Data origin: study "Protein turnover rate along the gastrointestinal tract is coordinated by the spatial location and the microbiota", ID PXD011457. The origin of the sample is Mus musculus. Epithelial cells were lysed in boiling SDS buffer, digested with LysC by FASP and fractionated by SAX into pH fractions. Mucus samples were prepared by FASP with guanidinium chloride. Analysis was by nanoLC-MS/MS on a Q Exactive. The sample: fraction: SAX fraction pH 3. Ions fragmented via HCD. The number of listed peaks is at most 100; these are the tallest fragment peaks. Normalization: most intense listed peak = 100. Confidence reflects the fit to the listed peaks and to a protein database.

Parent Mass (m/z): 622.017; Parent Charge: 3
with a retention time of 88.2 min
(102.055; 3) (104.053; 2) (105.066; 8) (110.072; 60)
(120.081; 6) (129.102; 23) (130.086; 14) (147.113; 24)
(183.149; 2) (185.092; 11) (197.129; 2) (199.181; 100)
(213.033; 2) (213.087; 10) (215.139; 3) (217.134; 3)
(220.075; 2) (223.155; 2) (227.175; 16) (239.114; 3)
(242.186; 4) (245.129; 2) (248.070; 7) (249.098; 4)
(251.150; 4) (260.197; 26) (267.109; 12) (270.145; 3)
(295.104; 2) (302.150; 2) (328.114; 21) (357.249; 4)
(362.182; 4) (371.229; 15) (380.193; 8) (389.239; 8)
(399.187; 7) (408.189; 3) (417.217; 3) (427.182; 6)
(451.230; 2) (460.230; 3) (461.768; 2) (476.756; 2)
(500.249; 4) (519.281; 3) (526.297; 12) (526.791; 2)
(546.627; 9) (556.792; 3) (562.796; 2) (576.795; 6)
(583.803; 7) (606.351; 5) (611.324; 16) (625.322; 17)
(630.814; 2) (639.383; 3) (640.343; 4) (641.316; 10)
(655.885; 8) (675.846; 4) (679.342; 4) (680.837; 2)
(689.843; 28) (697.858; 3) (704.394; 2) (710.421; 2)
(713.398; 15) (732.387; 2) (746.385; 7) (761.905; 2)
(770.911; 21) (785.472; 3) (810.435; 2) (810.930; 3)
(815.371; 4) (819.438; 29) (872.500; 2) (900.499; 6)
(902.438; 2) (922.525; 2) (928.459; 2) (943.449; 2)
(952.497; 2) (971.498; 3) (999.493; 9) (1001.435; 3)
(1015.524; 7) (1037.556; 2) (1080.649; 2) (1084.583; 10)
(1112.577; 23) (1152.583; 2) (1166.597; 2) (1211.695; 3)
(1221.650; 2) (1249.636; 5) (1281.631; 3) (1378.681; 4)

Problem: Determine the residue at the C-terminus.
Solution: Lysine, K.

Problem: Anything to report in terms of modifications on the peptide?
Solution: No, none to report.

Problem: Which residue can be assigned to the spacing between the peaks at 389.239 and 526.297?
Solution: The observed gap, 137.058, agrees with the residue mass of histidine (H), 137.059.

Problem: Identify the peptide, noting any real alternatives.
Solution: LIPDDVMTRLALHELK [very strong, 99%]

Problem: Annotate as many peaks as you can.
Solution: imm. E (102.055) | imm. M (104.053) | imm. H (110.072) | y1-H2O (129.102) | y1-NH3 (130.086) | y1 (147.113) | PD-CO internal (185.092) | a2 (199.181) | PD internal (213.087) | LH-CO internal (223.155) | b2 (227.175) | HE-CO internal (239.114) | y2-H2O (242.186) | HE-H2O internal (249.098) | LH internal (251.150) | y2 (260.197) | HE internal (267.109) | PDD internal (328.114) | LHE-H2O internal (362.182) | y3-H2O (371.229) | LHE internal (380.193) | y3 (389.239) | PDDV internal (427.182) | ALHE internal (451.230) | y4 (526.297) | y14^3 (546.627) | y10^2 (606.351) | y5 (639.383) | y11^2 (655.885) | y12-H2O^2 (704.394) | y6 (710.421) | y12^2 (713.398) | y13-H2O^2 (761.905) | y13^2 (770.911) | y14-H2O^2 (810.435) | y14-NH3^2 (810.930) | y14^2 (819.438) | y9 (1080.649) | y10 (1211.695)